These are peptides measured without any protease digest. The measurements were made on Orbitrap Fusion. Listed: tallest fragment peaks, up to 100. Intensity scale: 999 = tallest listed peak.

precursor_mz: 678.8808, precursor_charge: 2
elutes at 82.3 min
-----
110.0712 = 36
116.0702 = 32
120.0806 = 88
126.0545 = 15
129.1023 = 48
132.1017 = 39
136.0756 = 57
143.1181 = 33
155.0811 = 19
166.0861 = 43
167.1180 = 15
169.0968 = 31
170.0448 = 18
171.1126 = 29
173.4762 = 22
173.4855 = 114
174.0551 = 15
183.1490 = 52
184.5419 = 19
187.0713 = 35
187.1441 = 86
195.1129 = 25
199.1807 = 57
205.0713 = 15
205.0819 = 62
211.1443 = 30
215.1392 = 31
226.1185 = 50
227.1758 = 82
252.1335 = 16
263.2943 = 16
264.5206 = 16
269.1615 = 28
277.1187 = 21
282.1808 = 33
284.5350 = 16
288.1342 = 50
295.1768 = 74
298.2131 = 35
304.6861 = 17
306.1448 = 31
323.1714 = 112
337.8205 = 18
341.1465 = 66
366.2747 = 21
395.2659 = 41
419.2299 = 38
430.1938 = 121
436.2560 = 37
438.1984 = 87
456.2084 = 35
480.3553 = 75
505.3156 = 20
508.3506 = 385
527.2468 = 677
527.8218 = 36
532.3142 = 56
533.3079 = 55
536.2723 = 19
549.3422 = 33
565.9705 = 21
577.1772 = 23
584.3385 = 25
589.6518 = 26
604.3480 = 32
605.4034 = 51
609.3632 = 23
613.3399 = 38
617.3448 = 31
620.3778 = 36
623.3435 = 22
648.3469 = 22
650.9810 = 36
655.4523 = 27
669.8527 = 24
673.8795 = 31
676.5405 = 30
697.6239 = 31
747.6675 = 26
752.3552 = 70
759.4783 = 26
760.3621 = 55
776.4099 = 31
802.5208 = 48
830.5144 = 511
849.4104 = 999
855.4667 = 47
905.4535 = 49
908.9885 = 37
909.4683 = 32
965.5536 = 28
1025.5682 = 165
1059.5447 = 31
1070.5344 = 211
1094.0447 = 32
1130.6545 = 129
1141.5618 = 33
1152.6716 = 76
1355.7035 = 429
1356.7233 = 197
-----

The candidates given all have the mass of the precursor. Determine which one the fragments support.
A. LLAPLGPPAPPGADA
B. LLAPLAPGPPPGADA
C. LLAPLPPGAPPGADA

C, which is LLAPLPPGAPPGADA. b and y ions with a match: 12 for A, 11 for B and 14 for C.

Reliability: confident
Identified fragments: 155.0811 is internal PG, 167.1180 is internal PP-CO, 169.0968 is internal AP, 183.1490 is internal PL-CO, 187.0713 is y(2)-H2O, 195.1129 is internal PP, 199.1807 is a(2), 205.0819 is y(2), 211.1443 is internal PL, 226.1185 is internal PGA, 227.1758 is b(2), 252.1335 is internal PPG, 282.1808 is internal LAP, 298.2131 is b(3), 323.1714 is internal PPGA, 341.1465 is internal PGAD, 395.2659 is b(4), 430.1938 is y(5), 438.1984 is internal PPGAD, 480.3553 is a(5), 508.3506 is b(5), 527.2468 is y(6), 533.3079 is internal PLPPGA, 605.4034 is b(6), 752.3552 is y(9), 759.4783 is b(8), 802.5208 is a(9), 830.5144 is b(9), 849.4104 is y(10), 1059.5447 is y(12), 1152.6716 is b(13)